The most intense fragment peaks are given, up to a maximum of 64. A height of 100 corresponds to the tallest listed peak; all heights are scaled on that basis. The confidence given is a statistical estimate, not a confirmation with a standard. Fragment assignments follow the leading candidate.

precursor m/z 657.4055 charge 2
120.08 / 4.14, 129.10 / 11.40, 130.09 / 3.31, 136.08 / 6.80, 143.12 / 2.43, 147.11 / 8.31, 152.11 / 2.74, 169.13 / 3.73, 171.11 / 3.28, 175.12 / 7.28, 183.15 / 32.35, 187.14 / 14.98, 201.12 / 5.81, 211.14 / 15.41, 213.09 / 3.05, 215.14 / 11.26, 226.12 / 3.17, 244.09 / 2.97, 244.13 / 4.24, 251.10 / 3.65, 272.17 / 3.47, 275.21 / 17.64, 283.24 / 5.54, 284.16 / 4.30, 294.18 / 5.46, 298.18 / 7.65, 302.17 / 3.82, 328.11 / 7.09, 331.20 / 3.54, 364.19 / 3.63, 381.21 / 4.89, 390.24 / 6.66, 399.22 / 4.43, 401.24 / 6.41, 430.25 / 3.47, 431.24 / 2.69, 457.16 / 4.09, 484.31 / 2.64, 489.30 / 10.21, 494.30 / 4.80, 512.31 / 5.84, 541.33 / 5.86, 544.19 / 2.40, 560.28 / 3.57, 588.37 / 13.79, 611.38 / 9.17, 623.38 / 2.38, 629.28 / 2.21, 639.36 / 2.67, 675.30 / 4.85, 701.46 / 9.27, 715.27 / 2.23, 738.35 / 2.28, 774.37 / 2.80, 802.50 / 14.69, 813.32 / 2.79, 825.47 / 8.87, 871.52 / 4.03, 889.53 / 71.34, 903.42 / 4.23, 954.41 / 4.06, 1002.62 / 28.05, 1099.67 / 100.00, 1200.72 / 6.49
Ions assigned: y_1 +K 147.11; y_2 +K 275.21; y_3 +D 390.24; y_4 +V 489.30; y_5 +V 588.37; y_6 +I 701.46; y_7 +T 802.50; y_8 +S 889.53; y_9 +L 1002.62; y_10 +P 1099.67; y_11 +T 1200.72; b_2 +LT 215.14; b_5 +PLS 512.31; y_1-H2O 129.10; y_1-NH3 130.09; y_8-H2O 871.52; y_10-H2O++ 541.33; b_3-H2O 294.18; b_5-H2O 494.30; a_2 187.14; a_5 484.31; internal PL-CO 183.15; internal LS 201.12; internal PL 211.14; internal DK 244.13; internal LST-H2O 284.16; internal PLS 298.18; internal LST 302.17; internal TPLS 399.22; internal STIV 401.24; internal PLSTIV 611.38
Top candidate: LTPLSTIVVDKK, 99%
PTMs: none
Chemical formula: C60H108N14O18
Explained intensity: 78%
Backbone bonds with an ion: 11 of 11
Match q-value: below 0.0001
Precursor neutral mass: 1312.796 Da
Order not fixed by the main ion series: none

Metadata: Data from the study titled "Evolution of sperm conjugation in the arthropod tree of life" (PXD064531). Sample details: organism: Cuerna striata; material: spermatostyles (pooled from several males); extract: SDS-PAGE gel slice, in-gel tryptic digest; fraction: gel slice 2. The protein sample was treated with trypsin for digestion. The experiment used Orbitrap Fusion Lumos as its mass spectrometer.